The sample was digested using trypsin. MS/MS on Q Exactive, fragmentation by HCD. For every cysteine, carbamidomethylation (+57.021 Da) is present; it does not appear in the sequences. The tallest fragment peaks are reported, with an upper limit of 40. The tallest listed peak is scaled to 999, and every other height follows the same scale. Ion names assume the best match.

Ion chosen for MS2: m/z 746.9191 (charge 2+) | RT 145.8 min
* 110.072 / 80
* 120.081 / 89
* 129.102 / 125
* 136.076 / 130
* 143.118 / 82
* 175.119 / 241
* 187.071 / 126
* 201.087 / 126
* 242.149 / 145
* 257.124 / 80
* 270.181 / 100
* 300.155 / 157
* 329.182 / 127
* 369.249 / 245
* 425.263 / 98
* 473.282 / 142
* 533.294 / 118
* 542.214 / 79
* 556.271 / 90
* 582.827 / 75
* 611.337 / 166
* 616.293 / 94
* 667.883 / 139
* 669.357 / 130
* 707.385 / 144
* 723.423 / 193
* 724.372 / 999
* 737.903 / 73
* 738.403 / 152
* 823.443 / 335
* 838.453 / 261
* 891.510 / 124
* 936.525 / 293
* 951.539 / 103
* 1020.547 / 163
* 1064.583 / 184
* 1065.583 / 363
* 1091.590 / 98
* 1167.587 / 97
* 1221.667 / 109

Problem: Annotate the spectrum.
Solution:
110.072	imm H
175.119	y1
270.181	internal LGV
329.182	b4
473.282	y4
533.294	y9(2+)
582.827	y10(2+)
611.337	y11(2+)
667.883	y12(2+)
723.423	y6
737.903	p-H2O(2+)
738.403	p-NH3(2+)
838.453	y7
951.539	y8
1020.547	b10
1065.583	y9
1091.590	b11
1221.667	y11

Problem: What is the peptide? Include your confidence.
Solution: {"ASLGVNIDHIANIR": 0.99}

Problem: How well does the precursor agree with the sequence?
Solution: Since the calculated m/z is 746.9152, the error works out to +5.3 ppm.

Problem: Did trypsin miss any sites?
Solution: There are none.